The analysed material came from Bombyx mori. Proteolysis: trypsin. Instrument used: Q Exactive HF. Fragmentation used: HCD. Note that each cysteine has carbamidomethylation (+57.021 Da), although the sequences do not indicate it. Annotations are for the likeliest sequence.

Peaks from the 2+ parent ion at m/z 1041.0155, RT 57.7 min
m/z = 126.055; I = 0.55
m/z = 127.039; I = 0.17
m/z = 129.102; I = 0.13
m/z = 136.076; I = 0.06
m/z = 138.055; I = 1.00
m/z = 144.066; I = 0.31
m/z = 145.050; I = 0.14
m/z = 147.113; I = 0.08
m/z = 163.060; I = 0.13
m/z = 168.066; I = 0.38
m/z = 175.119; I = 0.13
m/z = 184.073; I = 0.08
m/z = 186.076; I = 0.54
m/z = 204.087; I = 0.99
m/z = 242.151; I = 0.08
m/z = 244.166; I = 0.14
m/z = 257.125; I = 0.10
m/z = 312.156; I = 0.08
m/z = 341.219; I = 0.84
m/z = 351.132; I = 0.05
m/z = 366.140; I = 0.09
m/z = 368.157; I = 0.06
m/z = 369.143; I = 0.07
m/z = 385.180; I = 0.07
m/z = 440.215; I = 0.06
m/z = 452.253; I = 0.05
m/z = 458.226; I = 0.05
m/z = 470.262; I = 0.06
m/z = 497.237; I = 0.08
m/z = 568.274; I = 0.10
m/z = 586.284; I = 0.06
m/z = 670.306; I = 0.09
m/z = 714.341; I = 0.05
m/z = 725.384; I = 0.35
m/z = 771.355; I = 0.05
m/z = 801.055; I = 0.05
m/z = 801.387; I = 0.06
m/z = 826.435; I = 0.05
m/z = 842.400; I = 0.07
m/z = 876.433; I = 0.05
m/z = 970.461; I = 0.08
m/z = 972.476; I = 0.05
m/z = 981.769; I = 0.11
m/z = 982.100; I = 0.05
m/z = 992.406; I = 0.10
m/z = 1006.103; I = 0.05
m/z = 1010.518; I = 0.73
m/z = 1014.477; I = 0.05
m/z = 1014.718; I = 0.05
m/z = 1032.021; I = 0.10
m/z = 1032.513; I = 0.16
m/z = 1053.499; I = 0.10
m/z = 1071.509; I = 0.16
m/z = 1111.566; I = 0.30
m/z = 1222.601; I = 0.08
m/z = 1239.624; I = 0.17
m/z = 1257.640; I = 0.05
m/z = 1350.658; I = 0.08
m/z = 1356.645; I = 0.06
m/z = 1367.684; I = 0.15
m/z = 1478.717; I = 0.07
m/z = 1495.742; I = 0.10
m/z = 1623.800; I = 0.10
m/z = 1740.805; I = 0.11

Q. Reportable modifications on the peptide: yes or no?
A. No modifications to list.

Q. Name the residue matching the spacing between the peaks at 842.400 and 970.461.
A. For a gap of 128.061, the match is glutamine (Q), with residue mass 128.059.

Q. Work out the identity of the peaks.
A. y1 (147.113) | y2 (244.166) | y3 (341.219) | y4 (470.262) | y7 (725.384) | y8 (826.435) | y10 (1010.518) | y11 (1111.566) | y12 (1239.624) | y13 (1367.684) | y14 (1495.742) | y16 (1623.800) | y17++ (876.433) | b4 (458.226) | b6 (586.284) | b7 (714.341) | b8 (842.400) | b9 (970.461) | b10 (1071.509) | b13 (1356.645) | b17 (1740.805) | y1-H2O (129.102) | y4-H2O (452.253) | y12-NH3 (1222.601) | y13-NH3 (1350.658) | y14-NH3 (1478.717) | b3-H2O (312.156) | b4-H2O (440.215) | b5-H2O (497.237) | b6-H2O (568.274) | b10-H2O (1053.499) | internal LQ (242.151) | internal QQ (257.125)

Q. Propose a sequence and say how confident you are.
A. {"ESLQGAQQQTPSTPSAEPPK": "almost certain"}